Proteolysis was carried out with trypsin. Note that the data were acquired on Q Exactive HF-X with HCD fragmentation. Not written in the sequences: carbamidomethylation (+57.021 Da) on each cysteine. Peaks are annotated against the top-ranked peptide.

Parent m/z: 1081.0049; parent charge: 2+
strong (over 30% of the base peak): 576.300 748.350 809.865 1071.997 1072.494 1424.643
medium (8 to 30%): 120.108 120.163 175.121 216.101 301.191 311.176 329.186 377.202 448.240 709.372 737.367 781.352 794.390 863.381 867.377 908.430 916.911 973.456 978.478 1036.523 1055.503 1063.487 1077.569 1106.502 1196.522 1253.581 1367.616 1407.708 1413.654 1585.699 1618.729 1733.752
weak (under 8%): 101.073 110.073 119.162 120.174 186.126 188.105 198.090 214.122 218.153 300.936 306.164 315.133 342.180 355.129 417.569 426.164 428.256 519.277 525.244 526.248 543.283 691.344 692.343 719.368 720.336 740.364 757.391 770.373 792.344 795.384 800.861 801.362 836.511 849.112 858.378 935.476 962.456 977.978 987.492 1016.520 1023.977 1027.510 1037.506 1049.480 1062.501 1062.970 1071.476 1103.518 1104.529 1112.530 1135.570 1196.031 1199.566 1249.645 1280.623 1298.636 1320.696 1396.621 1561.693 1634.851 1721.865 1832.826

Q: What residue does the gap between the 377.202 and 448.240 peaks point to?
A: Gap: 71.038 | Match: alanine (A) | Residue mass: 71.037

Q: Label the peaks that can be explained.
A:
y1	175.121
y2	306.164
y3	377.202
y4	448.240
y5	519.277
y6	576.300
y8	748.350
y9	863.381
y10	962.456
y11	1049.480
y11 2+	525.244
y12	1106.502
y13	1253.581
y14	1367.616
y15	1424.643
y16	1561.693
y16 2+	781.352
y17	1618.729
y17 2+	809.865
y18	1733.752
y18 2+	867.377
y19	1832.826
y19 2+	916.911
y20 2+	973.456
y21 2+	1023.977
b2	216.101
b3	329.186
b4	428.256
b5	543.283
b7	737.367
b8	794.390
b9	908.430
b10	1055.503
b11	1112.530
b12	1199.566
b13	1298.636
b14	1413.654
b16	1585.699
y17-H2O 2+	800.861
y18-H2O 2+	858.378
b2-H2O	198.090
b3-H2O	311.176
b7-NH3	720.336
b13-H2O	1280.623
b14-NH3	1396.621
a2	188.105
a3	301.191
a7	709.372
a10	1027.510
parent-H2O 2+	1071.997
parent-NH3 2+	1072.494
int. AAA	214.122
int. DGAA	315.133
imm H	110.073
y17-H2O 2+ M+1	801.362

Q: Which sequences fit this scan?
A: NTLVDGHGNFGSVDGDGAAAMR, 99%

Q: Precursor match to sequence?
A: The deviation from the calculated m/z of 1080.9900 is +13.8 ppm.

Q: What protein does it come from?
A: DNA gyrase subunit A (gyrA, A0AAW9K1X2, Carnobacterium maltaromaticum), residues 101 to 122.

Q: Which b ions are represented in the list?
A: b2, b3, b4, b5, b7, b8, b9, b10, b11, b12, b13, b14 and b16.